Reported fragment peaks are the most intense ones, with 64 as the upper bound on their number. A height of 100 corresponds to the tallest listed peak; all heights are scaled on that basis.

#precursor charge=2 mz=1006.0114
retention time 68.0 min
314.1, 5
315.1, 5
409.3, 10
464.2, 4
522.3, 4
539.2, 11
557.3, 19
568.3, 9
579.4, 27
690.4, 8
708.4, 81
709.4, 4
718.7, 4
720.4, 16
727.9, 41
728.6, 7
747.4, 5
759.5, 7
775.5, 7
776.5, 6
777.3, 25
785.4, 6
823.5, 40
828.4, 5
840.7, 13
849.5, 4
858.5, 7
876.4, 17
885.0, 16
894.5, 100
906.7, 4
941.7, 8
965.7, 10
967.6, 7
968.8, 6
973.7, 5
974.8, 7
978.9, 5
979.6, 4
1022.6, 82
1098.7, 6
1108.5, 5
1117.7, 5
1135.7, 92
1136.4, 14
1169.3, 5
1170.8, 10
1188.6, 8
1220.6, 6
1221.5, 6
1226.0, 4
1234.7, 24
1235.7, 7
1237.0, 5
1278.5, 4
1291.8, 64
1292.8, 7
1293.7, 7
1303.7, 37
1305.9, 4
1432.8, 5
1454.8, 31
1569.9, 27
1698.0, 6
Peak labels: 409.3 is y3, 522.3 is y4, 579.4 is y5, 708.4 is y6, 823.5 is y7, 894.5 is y8, 1022.6 is y9, 1135.7 is y10, 568.3 is y10^2+, 1234.7 is y11, 1291.8 is y12, 1454.8 is y13, 727.9 is y13^2+, 1569.9 is y14, 785.4 is y14^2+, 1698.0 is y15, 849.5 is y15^2+, 885.0 is y16^2+, 941.7 is y17^2+, 314.1 is b3, 557.3 is b5, 720.4 is b6, 777.3 is b7, 876.4 is b8, 1188.6 is b11, 1303.7 is b12, 1432.8 is b13, 690.4 is y6-18, 840.7 is y15-18^2+, 539.2 is b5-18, 759.5 is b7-18, 858.5 is b8-18, 1170.8 is b11-18, 709.4 is y6 13C, 1235.7 is y11 13C, 1292.8 is y12 13C
Plausible peptides:
1) (+27.99)-TIAQDYGVLKADEGISFR [fair]
2) T(+27.99)IAQDYGVLKADEGISFR [speculative]
Measured neutral mass: 2010.008 Da

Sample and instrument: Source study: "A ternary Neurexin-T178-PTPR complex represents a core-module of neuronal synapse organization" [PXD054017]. Organisms in this study: Mus musculus and Rattus norvegicus. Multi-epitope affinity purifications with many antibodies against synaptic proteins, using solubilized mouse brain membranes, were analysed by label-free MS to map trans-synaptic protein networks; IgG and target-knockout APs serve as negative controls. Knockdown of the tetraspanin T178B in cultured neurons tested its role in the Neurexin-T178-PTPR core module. Conditions of this sample: material: brain membrane fraction; treatment: affinity purification with anti-NRX1-3; method: Orbitrap Elite, CID top10. Digested with trypsin. Which fragmentation method? CID. MS2 resolution: low (0.5 m/z tolerance).